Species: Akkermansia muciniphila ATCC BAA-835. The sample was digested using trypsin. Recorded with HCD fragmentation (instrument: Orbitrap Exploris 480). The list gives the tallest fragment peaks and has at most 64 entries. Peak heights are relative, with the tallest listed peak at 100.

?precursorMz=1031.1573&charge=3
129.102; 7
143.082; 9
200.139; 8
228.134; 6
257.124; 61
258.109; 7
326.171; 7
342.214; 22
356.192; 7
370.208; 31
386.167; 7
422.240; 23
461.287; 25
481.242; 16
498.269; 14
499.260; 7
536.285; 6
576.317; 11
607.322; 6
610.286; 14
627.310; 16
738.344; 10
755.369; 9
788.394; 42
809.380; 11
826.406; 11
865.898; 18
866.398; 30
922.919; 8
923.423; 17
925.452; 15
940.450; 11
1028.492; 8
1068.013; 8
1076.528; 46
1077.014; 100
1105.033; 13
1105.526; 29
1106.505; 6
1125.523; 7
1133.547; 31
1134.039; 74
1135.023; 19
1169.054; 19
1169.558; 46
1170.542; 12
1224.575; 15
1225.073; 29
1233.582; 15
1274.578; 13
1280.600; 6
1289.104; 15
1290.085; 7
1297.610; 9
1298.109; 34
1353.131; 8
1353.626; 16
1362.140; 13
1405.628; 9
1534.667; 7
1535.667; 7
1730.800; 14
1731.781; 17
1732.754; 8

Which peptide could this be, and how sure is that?
AANLQEQAGGPPLNPVEMGYEHPDDWKK
Confidence in the match: confident, 99%

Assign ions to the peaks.
129.10 (y1-H2O), 143.08 (b2), 200.14 (NL-CO internal), 228.13 (NL internal), 257.12 (b3), 258.11 (QE internal), 326.17 (PVE internal), 342.21 (a4), 356.19 (NLQ internal), 370.21 (b4), 386.17 (QEQ internal), 422.24 (PPLN internal), 461.29 (y3), 481.24 (b5-NH3), 498.27 (b5), 576.32 (y4), 610.29 (b6-NH3), 627.31 (b6), 738.34 (b7-NH3), 755.37 (b7), 788.39 (y6), 809.38 (b8-NH3), 826.41 (b8), 865.90 (y14++), 866.40 (b9-NH3), 922.92 (y15++), 923.42 (b10-NH3), 925.45 (y7), 940.45 (b10), 1068.01 (y18-NH3++), 1076.53 (y18++), 1105.03 (y19++), 1105.53 (y19++ 13C), 1133.55 (y20++), 1134.04 (y20++ 13C), 1169.05 (y21++), 1169.56 (y21++ 13C), 1224.58 (y22-NH3++), 1225.07 (y22-NH3++ 13C), 1274.58 (y10), 1289.10 (y23-NH3++), 1297.61 (y23++), 1353.13 (y24-NH3++), 1353.63 (y24-NH3++ 13C), 1405.63 (y11), 1534.67 (y12), 1535.67 (y12 13C), 1730.80 (y14)